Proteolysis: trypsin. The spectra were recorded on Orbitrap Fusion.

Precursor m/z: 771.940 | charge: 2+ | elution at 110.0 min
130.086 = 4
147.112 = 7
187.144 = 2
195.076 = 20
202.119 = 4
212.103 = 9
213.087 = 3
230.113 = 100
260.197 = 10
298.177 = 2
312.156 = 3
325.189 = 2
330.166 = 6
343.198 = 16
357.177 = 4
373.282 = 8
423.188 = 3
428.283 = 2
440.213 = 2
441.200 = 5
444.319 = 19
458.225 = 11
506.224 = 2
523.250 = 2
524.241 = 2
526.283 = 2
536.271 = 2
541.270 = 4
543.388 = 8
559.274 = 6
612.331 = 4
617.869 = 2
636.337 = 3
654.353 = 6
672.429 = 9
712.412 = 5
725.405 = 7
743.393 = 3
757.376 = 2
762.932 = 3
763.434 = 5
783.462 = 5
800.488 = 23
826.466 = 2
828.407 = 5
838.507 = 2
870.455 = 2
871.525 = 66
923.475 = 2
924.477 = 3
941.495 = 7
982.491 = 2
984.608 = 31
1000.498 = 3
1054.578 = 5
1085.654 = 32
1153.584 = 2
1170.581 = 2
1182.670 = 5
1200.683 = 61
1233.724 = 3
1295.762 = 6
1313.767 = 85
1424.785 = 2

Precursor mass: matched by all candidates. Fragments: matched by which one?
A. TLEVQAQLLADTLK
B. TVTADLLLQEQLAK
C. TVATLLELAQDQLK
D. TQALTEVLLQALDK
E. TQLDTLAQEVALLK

E fits best. Ion matches (b and y): 2 for A, 1 for B, 2 for C, 5 for D and 18 for E.

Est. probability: 0.99
Peak assignments:
147.112 → y1 +K
260.197 → y2 +L
373.282 → y3 +L
444.319 → y4 +A
543.388 → y5 +V
672.429 → y6 +E
800.488 → y7 +Q
871.525 → y8 +A
984.608 → y9 +L
1085.654 → y10 +T
1200.683 → y11 +D
1313.767 → y12 +L
230.113 → b2 +TQ
343.198 → b3 +L
458.225 → b4 +D
559.274 → b5 +T
743.393 → b7 +LA
1000.498 → b9 +QE
130.086 → y1-17
783.462 → y7-17
1182.670 → y11-18
1295.762 → y12-18
1424.785 → y13-17
712.412 → y13-18(2+)
212.103 → b2-18
213.087 → b2-17
325.189 → b3-18
440.213 → b4-18
441.200 → b4-17
654.353 → b6-18
982.491 → b9-18
1153.584 → b11-17
202.119 → a2
762.932 → parent-18(2+)
763.434 → parent-17(2+)
312.156 → internal LDT-18
330.166 → internal LDT
357.177 → internal QLD